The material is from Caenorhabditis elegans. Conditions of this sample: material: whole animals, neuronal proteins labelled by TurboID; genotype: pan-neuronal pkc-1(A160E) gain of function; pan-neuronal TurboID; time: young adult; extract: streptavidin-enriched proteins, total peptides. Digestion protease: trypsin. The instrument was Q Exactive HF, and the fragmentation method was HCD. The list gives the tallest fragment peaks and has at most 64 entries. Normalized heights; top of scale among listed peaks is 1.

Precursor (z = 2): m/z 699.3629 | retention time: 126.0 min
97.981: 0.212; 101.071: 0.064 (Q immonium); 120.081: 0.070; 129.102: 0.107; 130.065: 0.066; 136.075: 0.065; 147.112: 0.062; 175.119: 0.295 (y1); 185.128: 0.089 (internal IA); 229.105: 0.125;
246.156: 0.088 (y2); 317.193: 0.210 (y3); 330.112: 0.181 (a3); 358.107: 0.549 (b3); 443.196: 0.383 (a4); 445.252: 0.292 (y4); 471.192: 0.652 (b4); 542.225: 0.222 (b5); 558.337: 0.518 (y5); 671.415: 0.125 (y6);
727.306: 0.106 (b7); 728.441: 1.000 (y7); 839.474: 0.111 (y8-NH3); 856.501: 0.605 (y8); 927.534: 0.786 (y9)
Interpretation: C[Pyro-carbamidomethyl]DVIAQGIIQAAR 70%
Neutral mass: 1396.711 Da